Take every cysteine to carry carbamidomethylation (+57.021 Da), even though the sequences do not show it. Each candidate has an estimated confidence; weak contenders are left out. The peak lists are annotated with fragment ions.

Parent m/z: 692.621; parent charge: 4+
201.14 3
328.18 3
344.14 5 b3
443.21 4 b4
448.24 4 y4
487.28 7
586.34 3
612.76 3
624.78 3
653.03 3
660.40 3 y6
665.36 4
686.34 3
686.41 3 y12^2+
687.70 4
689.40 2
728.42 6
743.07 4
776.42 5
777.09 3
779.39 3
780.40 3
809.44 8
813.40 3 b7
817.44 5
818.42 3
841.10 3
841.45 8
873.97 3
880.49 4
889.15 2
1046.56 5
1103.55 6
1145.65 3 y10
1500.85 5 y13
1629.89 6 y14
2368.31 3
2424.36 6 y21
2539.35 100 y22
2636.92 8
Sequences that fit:
1. DIDVVRDPVEEELLKEVEVIEATK (90%)
PTMs: none
Molecular formula: C121H203N29O44
Calculated mass: 2766.4539 Da
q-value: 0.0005
Protein match: Tektin-2 (Tekt2, Q922G7)
Residues: 125-148
Species: Mus musculus
Neutral mass: 2766.455 Da

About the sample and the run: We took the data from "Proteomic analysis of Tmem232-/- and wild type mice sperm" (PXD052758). The biological source of the sample is Mus musculus. Sample conditions: material: sperm from caudal epididymis; time: 8 weeks old; multiplexed genotypes: Tmem232 knockout and wild type. For digestion, trypsin was used. The experiment used timsTOF Pro as its mass spectrometer. Fragment peaks have been charge-reduced to 1+ wherever their charge could be determined.